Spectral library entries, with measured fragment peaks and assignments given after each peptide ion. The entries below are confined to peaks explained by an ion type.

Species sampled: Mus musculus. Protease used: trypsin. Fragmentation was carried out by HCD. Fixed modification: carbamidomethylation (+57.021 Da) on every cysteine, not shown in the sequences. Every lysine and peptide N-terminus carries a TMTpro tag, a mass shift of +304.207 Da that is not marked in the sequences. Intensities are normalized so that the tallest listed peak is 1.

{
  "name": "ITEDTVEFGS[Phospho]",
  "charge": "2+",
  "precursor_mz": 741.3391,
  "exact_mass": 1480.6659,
  "masses": [120.08,145.06,186.02,205.10,229.12,243.04,292.13,305.21,346.12,390.11,390.30,418.30,519.35,648.39,763.42,836.47,846.45,864.46,935.54,945.52,963.53,1064.58,1092.57,1239.65],
  "heights": [0.40,1.00,0.14,0.11,0.08,0.50,0.39,0.23,0.04,0.43,0.11,0.52,0.17,0.21,0.72,0.06,0.48,0.92,0.12,0.20,0.50,0.08,0.78,0.08],
  "ion": ["imm. F","y2-H3PO4","y1","int FG","int VE","y2","y3-H3PO4","cleaved tag","int TED","y3","a1","b1","b2","b3","b4","a5","b5-H2O","b5","a6","b6-H2O","b6","a7","b7","b8"]
}
Reliability: 99%

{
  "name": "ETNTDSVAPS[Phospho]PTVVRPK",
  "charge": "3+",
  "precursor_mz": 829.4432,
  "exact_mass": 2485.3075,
  "masses": [305.21,434.26,451.32,535.30,548.37,550.86,585.37,633.90,649.35,669.41,750.39,762.46,796.78,865.42,934.44,952.45,978.05,1023.53,1033.51,1051.52,1100.71,1122.56,1266.79,1288.64,1337.82,1523.92],
  "heights": [0.04,0.07,0.10,0.02,0.07,0.21,0.02,0.18,0.04,0.04,0.03,0.05,1.00,0.09,0.03,0.06,0.02,0.02,0.03,0.09,0.04,0.16,0.22,0.04,0.05,0.02],
  "ion": ["cleaved tag","b1","y1","b2","y2","y7++","y8-H3PO4++","y9-H3PO4++","b3","y10-H3PO4++","b4","y12-H3PO4++","precursor-H3PO4+++","b5","b6-H2O","b6","y16-H3PO4++","a7","b7-H2O","b7","y7","b8","y9-H3PO4","b10-H3PO4","y10-H3PO4","y12-H3PO4"]
}
Reliability: 99%

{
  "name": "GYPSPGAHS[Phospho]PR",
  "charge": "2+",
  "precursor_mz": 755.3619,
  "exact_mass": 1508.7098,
  "masses": [175.12,272.17,305.21,341.19,362.24,478.25,497.30,525.30,691.37,703.36,706.37,709.38,887.45,906.50,934.50,1050.51,1071.55,1140.58],
  "heights": [0.03,0.19,0.01,0.01,0.04,0.01,0.03,0.08,0.02,0.03,1.00,0.03,0.09,0.01,0.03,0.02,0.01,0.09],
  "ion": ["y1","y2","cleaved tag","y3-H3PO4","b1","y4-H3PO4","a2","b2","b4-H2O","y7-H3PO4","precursor-H3PO4++","b4","y9-H3PO4","a7","b7","y10-H3PO4","b8","b9-H3PO4"]
}
Reliability: 99%

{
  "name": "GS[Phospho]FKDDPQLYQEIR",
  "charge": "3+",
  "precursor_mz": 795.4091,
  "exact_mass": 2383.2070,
  "masses": [136.08,175.12,288.20,305.21,431.26,475.26,545.30,563.33,612.32,620.84,669.83,708.37,733.40,762.75,782.39,789.40,789.94,821.45,854.96,928.50,963.01,1000.02,1028.55,1046.56,1161.59,1276.62],
  "heights": [0.04,0.09,0.11,0.04,0.06,0.02,0.02,0.04,0.04,0.33,0.17,0.04,0.04,0.65,0.03,0.03,0.03,0.03,0.02,0.05,0.02,0.05,0.03,1.00,0.12,0.04],
  "ion": ["imm. Y","y1","y2","cleaved tag","b2-H3PO4","y7++","y4","b5-H3PO4++","b5++","b6-H3PO4++","b6++","y5","b8-H3PO4++","precursor-H3PO4+++","b8++","precursor-H2O+++","b9-H3PO4++","y6","y11++","y12++","y13-H3PO4++","b12-H3PO4++","y8-H2O","y8","y9","y10"]
}
Reliability: 99%